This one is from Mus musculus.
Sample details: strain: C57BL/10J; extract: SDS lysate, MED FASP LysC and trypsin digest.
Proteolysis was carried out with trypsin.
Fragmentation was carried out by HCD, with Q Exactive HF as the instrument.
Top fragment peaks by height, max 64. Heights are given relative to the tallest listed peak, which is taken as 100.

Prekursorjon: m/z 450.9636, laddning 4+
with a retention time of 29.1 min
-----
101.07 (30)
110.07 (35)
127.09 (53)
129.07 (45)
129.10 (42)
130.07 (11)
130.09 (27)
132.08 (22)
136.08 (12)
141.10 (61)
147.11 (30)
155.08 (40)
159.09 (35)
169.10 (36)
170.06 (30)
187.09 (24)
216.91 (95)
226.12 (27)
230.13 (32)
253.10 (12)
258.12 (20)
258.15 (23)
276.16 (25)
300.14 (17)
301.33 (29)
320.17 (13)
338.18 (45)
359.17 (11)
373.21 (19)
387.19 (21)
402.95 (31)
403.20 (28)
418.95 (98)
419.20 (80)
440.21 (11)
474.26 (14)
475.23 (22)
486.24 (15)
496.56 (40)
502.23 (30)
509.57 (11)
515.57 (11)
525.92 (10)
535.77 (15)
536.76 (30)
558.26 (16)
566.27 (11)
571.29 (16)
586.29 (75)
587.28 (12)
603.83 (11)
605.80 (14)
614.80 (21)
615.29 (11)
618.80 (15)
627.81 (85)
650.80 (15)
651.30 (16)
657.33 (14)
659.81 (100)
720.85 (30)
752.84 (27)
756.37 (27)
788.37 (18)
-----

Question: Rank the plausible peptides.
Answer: AGPAWM[Oxidation]VTRSEGHEEK (0.95)

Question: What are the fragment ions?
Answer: 101.07 = a2; 110.07 = imm. H; 129.07 = b2; 129.10 = y1-H2O; 130.09 = y1-NH3; 147.11 = y1; 159.09 = imm. W; 226.12 = b3; 258.15 = y2-H2O; 276.16 = y2; 300.14 = y5++; 387.19 = y3-H2O; 418.95 = y14++++; 419.20 = y14++++ M+1; 440.21 = y11+++; 486.24 = y8++; 502.23 = y12+++; 525.92 = y13+++; 536.76 = y9++; 558.26 = y14+++; 586.29 = y10++; 627.81 = y11-CH4SO++; 650.80 = y11-H2O++; 651.30 = y11-NH3++; 659.81 = y11++; 720.85 = y12-CH4SO++; 752.84 = y12++; 756.37 = y13-CH4SO++; 788.37 = y13++